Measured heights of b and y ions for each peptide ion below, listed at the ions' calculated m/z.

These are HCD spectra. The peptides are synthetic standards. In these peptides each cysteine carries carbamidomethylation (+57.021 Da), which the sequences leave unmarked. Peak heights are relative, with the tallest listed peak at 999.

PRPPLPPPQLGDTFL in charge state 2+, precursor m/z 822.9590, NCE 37
	561.351:999 [b5]
	254.161:626 [b2]
	980.568:363 [b9]
	1265.700:320 [b12]
	378.232:281 [b7^2]
	658.404:276 [b6]
	279.170:249 [y2]
	987.515:179 [y9]
	426.758:174 [b8^2]
	490.787:172 [b9^2]
	1084.567:167 [y10]
	755.456:128 [b7]
	633.354:86 [b12^2]
	1150.673:82 [b11]
	1093.652:79 [b10]
	547.329:69 [b10^2]
	575.840:66 [b11^2]
	1366.748:55 [b13]
	683.878:37 [b13^2]
	890.462:33 [y8]
	665.350:32 [y6]
	132.102:24 [y1]
	1391.757:20 [y13]

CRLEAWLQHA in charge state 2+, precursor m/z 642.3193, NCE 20
	597.795:999 [b9^2]
	1057.525:760 [b8]
	227.114:633 [y2]
	929.466:235 [b7]
	816.382:187 [b6]
	355.172:126 [y3]
	468.257:111 [y4]
	725.373:75 [y6]
	630.303:60 [b5]
	465.237:59 [b7^2]
	559.266:53 [b4]
	654.336:45 [y5]

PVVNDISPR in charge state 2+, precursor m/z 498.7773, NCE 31
	800.426:999 [y7]
	197.128:660 [b2]
	701.358:520 [y6]
	899.495:237 [y8]
	472.288:233 [y4]
	450.251:203 [y8^2]
	359.204:137 [y3]
	296.197:132 [b3]
	175.119:114 [y1]
	587.315:109 [y5]
	525.267:88 [b5]
	272.172:78 [y2]
	410.240:37 [b4]

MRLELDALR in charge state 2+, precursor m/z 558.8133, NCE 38
	758.387:999 [b6]
	359.240:734 [y3]
	175.119:639 [y1]
	716.394:241 [y6]
	587.351:210 [y5]
	530.276:169 [b4]
	288.149:150 [b2]
	942.508:108 [b8]
	474.267:80 [y4]
	643.360:65 [b5]
	493.293:52 [y8^2]
	379.697:36 [b6^2]
	288.203:34 [y2]
	401.233:21 [b3]
	415.215:15 [b7^2]
	265.641:6 [b4^2]

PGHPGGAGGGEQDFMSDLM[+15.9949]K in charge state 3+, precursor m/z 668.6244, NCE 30
	559.237:999 [b13^2]
	609.291:773 [y5]
	740.332:740 [y6]
	874.380:519 [b11]
	437.694:478 [b11^2]
	745.338:470 [b10]
	1002.427:448 [y8]
	1002.439:448 [b12]
	292.140:371 [b3]
	887.400:361 [y7]
	501.717:350 [y8^2]
	501.723:350 [b12^2]
	446.215:347 [b5]
	574.273:219 [b7]
	1117.466:211 [b13]
	294.148:197 [y2]
	407.232:179 [y3]
	632.771:174 [b14^2]
	147.113:173 [y1]
	631.295:163 [b8]
	688.316:149 [b9]
	522.259:134 [y4]
	373.172:120 [b10^2]
	1130.486:89 [y9]
	856.866:79 [y17^2]
	316.151:75 [b8^2]
	799.320:73 [b17^2]
	503.236:58 [b6]
	344.662:55 [b9^2]
	1264.534:55 [b14]
	444.204:51 [y7^2]
	370.669:50 [y6^2]
	155.081:48 [b2]
	389.193:31 [b4]

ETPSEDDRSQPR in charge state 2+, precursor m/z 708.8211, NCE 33
	644.300:999 [y11^2]
	379.699:956 [y6^2]
	593.776:901 [y10^2]
	643.363:333 [y5]
	437.212:297 [y7^2]
	272.172:214 [y2]
	487.262:209 [y4]
	175.119:142 [y1]
	1145.471:116 [b10]
	774.279:108 [b7]
	231.098:102 [b2]
	758.390:92 [y6]
	1242.523:76 [b11]
	930.380:60 [b8]
	400.230:55 [y3]
	1017.412:46 [b9]

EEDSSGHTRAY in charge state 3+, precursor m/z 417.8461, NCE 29
	497.223:999 [y9^2]
	439.709:603 [y8^2]
	396.193:371 [y7^2]
	510.267:263 [y4]
	352.677:202 [y6^2]
	324.167:160 [y5^2]
	561.744:84 [y10^2]
	704.347:79 [y6]
	182.081:75 [y1]
	791.379:59 [y7]
	647.326:57 [y5]
	409.219:45 [y3]

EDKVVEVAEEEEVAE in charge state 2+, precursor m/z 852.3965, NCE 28
	219.098:999 [y2]
	1386.627:588 [b12]
	799.420:529 [b7]
	148.060:456 [y1]
	693.817:447 [b12^2]
	571.309:400 [b5]
	629.296:328 [b11^2]
	700.351:307 [b6]
	870.457:273 [b8]
	999.499:251 [b9]
	1257.584:250 [b11]
	472.240:223 [b4]
	1128.542:221 [b10]
	1485.696:180 [b13]
	318.166:151 [y3]
	564.775:129 [b10^2]
	373.172:121 [b3]
	500.253:76 [b9^2]
	447.209:64 [y4]
	905.373:57 [y8]
	743.351:47 [b13^2]
	576.251:47 [y5]
	705.294:31 [y6]
	1556.733:25 [b14]
	245.077:15 [b2]